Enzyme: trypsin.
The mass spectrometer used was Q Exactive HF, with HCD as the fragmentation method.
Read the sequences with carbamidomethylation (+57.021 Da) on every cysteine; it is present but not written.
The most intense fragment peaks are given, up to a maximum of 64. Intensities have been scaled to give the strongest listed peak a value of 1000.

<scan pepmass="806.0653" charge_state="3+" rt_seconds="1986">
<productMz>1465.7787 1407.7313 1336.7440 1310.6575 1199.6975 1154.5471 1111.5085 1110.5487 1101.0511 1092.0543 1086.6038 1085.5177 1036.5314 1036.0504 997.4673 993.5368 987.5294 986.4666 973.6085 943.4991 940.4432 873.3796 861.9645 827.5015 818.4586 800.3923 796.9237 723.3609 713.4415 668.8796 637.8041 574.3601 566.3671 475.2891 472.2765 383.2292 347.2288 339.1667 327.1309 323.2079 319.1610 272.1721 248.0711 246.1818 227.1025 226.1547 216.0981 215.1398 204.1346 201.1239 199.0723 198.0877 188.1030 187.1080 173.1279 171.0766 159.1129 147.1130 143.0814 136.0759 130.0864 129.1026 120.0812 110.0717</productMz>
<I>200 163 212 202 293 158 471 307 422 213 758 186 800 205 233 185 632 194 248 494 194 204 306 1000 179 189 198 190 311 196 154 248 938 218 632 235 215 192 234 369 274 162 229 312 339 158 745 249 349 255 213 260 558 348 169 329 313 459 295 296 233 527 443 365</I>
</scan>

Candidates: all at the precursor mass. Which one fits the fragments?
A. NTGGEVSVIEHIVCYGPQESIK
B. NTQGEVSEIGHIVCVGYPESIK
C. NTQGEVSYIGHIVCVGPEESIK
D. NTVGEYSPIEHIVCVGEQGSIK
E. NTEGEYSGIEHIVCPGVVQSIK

NTEGEYSGIEHIVCPGVVQSIK, listed as E.

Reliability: near certain
Ions assigned: imm(H) = 110.0717, y1-H2O = 129.1026, y1-NH3 = 130.0864, imm(Y) = 136.0759, y1 = 147.1130, int(SI-CO) = 173.1279, a2 = 188.1030, b2-H2O = 198.0877, b2-NH3 = 199.0723, int(SI) = 201.1239, b2 = 216.0981, b3-H2O = 327.1309, y3 = 347.2288, y4 = 475.2891, y5 = 574.3601, y12 2+ = 668.8796, parent-NH3 3+ = 800.3923, y15 2+ = 818.4586, y8 = 827.5015, y16 2+ = 861.9645, y17 2+ = 943.4991, y9 = 987.5294, y19 2+ = 1036.5314, y10 = 1086.6038, y20-H2O 2+ = 1092.0543, y20 2+ = 1101.0511, y11 = 1199.6975, y12 = 1336.7440, y13 = 1465.7787